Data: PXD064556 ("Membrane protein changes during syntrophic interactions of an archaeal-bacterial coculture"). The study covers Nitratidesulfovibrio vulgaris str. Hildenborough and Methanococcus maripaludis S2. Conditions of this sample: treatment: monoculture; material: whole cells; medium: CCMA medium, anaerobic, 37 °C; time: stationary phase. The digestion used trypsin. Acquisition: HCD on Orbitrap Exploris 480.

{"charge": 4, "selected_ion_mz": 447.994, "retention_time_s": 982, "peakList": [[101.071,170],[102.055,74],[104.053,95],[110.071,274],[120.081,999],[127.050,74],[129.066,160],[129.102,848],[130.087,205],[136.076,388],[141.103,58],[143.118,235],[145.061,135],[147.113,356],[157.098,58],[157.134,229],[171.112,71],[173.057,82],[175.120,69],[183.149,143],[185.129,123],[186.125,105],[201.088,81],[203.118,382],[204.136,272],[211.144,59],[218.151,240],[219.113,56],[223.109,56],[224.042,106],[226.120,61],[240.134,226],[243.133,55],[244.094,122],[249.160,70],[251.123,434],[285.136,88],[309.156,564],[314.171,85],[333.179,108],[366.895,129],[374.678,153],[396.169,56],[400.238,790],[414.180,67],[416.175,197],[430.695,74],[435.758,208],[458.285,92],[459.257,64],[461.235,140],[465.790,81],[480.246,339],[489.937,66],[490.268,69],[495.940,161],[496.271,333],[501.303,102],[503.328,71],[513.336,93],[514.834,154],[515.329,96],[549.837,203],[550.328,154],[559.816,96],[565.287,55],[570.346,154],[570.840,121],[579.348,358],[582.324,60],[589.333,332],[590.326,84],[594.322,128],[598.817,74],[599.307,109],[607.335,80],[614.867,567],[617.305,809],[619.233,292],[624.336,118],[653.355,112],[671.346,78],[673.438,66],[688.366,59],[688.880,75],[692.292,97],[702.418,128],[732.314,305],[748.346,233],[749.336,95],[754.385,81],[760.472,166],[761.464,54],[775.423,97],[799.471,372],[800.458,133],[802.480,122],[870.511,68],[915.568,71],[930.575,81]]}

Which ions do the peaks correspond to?
y1 +K (147.11), y2 +A (218.15), y4 +NE (461.24), y5 +K (589.33), y6 +I (702.42), y7 +P (799.47), y7²⁺ (400.24), y8 +A (870.51), y8²⁺ (435.76), y10²⁺ +TF (559.82), y11²⁺ +E (624.34), y12³⁺ +K (459.26), b2 +DG (173.06), b6 (671.35), y1-H2O (129.10), y1-NH3 (130.09), b7-H2O (754.39), a2 (145.06), internal PIKNE (582.32), imm. Q (101.07), imm. E (102.06), imm. F (120.08)

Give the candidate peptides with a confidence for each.
1. DGIQKETFAPIKNEAK 0.99